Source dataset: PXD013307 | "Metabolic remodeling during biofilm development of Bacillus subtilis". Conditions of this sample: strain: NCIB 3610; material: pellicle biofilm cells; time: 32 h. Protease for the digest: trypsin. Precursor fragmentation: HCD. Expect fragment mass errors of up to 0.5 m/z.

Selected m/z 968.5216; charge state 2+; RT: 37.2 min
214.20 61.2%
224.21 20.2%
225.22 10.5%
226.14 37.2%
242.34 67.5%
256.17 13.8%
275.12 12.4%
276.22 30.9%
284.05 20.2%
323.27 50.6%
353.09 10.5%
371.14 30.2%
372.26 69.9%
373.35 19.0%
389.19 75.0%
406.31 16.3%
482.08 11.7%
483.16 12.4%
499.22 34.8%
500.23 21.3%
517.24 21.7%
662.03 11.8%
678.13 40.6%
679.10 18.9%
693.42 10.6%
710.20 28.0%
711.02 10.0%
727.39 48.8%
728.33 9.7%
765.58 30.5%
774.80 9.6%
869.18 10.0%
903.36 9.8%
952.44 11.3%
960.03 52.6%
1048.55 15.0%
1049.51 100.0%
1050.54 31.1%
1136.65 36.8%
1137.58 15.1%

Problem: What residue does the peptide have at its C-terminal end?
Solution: Lysine, i.e. K.

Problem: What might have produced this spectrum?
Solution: QLFQPWSPPKPEEPKK
Certainty: 0.99

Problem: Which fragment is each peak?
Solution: 214.20 a2 | 224.21 b2-H2O | 275.12 y2 | 371.14 b3-H2O | 372.26 y3 | 373.35 y3 13C | 389.19 b3 | 499.22 b4-H2O | 517.24 b4 | 662.03 y11 2+ | 727.39 y6 | 728.33 y6 13C | 952.44 y8 | 1049.51 y9 | 1050.54 y9 13C | 1136.65 y10 | 1137.58 y10 13C

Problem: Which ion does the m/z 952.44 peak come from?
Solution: The peak at m/z 952.44 is y8: the last 8 residues (PKPEEPKK), charge 1+.

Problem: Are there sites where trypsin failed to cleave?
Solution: No cut occurred after K15, so the count is 1.

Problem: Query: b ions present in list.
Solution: b3 and b4.